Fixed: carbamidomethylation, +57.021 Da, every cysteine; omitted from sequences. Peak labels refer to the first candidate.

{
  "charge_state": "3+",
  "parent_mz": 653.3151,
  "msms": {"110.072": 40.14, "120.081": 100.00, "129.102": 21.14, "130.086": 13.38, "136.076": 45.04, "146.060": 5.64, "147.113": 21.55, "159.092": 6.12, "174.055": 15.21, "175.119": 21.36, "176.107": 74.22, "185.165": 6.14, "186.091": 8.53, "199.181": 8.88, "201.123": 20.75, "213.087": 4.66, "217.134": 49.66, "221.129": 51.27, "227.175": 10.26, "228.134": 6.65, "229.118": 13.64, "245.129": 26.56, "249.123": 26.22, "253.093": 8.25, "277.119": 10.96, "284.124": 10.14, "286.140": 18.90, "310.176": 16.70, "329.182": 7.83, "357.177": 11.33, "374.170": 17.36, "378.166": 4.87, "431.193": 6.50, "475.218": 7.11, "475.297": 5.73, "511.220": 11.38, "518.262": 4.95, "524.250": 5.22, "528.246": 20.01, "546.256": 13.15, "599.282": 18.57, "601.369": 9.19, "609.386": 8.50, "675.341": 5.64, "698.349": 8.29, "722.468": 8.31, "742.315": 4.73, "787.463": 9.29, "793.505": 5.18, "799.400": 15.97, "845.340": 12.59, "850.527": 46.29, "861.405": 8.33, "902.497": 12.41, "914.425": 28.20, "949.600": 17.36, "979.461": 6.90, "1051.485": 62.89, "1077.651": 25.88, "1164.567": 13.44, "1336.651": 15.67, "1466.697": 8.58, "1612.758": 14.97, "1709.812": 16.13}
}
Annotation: 147.113 -> y1, 310.176 -> y2, 528.246 -> y3, 599.282 -> y4, 698.349 -> y5, 799.400 -> y6, 914.425 -> y7, 1051.485 -> y8, 1164.567 -> y9, 1336.651 -> y11, 1612.758 -> y13, 1709.812 -> y14, 249.123 -> b2, 129.102 -> y1-18, 130.086 -> y1-17, 511.220 -> y3-17, 221.129 -> a2, 201.123 -> int. TV, 217.134 -> int. PF-28, 245.129 -> int. PF, 253.093 -> int. HD, 277.119 -> int. FE, 374.170 -> int. PFE, 378.166 -> int. FET, 475.218 -> int. TPFE, 546.256 -> int. PFETA, 110.072 -> imm. H, 120.081 -> imm. F, 136.076 -> imm. Y, 159.092 -> imm. W
Putative peptide: FTPFETAIHDTVAW[+31.9898]YK
Conf.: 90%
Alternative assignments: -
Modified residues: dioxidation on W14
Precursor mass error: -1.2 ppm
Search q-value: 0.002

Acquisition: Species in the dataset: Spodoptera frugiperda and Trichoplusia ni. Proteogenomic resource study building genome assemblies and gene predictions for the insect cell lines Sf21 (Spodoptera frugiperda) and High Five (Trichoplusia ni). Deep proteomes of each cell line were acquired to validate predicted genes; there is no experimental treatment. Recorded for this sample: strain: Sf21; material: cells; extract: tryptic peptides, high pH reversed-phase prefractionated; method: MaxQuant Andromeda peak list, HCD FTMS. Proteolysis was carried out with trypsin. Note that fragments of known charge are reported as if singly charged.